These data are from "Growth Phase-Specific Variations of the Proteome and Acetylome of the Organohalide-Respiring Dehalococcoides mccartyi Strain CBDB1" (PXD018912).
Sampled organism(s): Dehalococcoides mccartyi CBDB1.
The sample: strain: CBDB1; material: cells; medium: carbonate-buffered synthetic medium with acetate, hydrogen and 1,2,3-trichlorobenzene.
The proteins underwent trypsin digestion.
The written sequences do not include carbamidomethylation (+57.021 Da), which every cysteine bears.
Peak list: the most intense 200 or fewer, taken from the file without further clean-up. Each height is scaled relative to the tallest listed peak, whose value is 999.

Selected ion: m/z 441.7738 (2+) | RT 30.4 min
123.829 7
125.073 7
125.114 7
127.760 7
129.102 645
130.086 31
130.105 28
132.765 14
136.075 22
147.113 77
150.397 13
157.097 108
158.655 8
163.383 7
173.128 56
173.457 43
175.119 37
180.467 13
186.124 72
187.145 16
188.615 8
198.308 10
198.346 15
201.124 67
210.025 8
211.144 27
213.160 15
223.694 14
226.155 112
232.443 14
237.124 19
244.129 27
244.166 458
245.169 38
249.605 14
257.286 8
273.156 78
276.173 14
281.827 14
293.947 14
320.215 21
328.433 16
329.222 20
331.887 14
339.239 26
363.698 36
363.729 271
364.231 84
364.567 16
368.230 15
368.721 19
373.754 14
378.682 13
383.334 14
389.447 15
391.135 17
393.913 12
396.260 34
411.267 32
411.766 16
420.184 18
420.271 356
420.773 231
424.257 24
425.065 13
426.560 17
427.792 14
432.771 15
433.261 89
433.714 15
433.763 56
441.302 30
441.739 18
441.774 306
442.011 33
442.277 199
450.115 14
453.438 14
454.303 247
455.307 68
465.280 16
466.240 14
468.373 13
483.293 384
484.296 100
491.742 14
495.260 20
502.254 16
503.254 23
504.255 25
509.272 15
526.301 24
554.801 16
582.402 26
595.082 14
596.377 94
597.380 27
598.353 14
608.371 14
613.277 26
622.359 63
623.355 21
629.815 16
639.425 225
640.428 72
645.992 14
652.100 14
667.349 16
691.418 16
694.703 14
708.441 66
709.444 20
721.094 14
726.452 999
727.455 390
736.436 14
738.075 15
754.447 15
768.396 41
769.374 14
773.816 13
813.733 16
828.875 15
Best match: (+43.01)-ISGKPIPK
Conf.: 85%
Also possible: other (prob. 15%)
Modifications: carbamylation on the N-terminus; Elemental formula: C40H71N11O11; Share of listed intensity explained: 66%; Backbone bonds with an ion: 7 of 7; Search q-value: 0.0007; Species: Dehalococcoides mccartyi
Peak assignments: 147.113 (y(1)), 244.166 (y(2)), 454.303 (y(4)), 582.402 (y(5)), 639.425 (y(6)), 320.215 (y(6)++), 726.452 (y(7)), 363.729 (y(7)++), 157.097 (b(1)), 244.129 (b(2)), 526.301 (b(5)), 736.436 (b(7)), 368.721 (b(7)++), 130.086 (y(1)-NH3), 226.155 (y(2)-H2O), 339.239 (y(3)-H2O), 708.441 (y(7)-H2O), 509.272 (b(5)-NH3), 622.359 (b(6)-NH3), 129.102 (a(1)), 273.156 (a(3)), 432.771 (p-H2O++), 433.261 (p-NH3++), 441.774 (p++), 186.124 (internal GK), 211.144 (internal PI), 396.260 (internal GKPI), 130.105 (a(1) M+1), 245.169 (y(2) M+1), 364.231 (y(7)++ M+1), 433.763 (p-NH3++ M+1), 442.277 (p++ M+1), 455.307 (y(4) M+1), 640.428 (y(6) M+1), 709.444 (y(7)-H2O M+1), 727.455 (y(7) M+1)